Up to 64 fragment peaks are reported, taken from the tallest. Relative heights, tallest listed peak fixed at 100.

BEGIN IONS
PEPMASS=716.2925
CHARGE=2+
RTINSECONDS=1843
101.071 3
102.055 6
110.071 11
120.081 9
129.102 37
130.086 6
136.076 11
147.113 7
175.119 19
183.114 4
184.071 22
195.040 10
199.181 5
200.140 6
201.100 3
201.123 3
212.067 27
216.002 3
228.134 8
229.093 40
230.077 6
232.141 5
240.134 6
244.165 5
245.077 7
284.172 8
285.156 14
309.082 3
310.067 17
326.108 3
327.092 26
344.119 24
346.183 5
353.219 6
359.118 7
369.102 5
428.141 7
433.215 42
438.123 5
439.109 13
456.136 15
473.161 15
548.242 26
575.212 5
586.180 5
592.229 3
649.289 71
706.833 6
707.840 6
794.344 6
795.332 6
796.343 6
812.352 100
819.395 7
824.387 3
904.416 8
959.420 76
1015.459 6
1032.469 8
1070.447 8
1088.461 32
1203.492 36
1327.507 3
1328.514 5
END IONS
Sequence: NNDEFYTDSNGR (confidence 0.99)
Theoretical neutral mass: 1430.5699 Da | Error: +0.4 ppm | Share of listed intensity explained: 69% | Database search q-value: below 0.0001 | Neutral mass: 1430.570 Da
Interpreted peaks:
175.119,y1
232.141,y2
346.183,y3
433.215,y4
548.242,y5
649.289,y6
812.352,y7
959.420,y8
1088.461,y9
1203.492,y10
229.093,b2
344.119,b3
473.161,b4
794.344,y7-H2O
795.332,y7-NH3
1070.447,y9-H2O
212.067,b2-NH3
326.108,b3-H2O
327.092,b3-NH3
456.136,b4-NH3
201.100,a2
230.077,int ND
245.077,int DE
359.118,int NDE
102.055,imm E
120.081,imm F
136.076,imm Y

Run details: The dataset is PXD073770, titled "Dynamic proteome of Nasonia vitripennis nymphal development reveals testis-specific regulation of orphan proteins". Source organism: Nasonia vitripennis. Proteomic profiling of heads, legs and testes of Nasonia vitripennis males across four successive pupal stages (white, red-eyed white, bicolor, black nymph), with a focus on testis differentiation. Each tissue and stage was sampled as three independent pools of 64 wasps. Proteins were proteolysed with trypsin. Instrument: Q Exactive HF.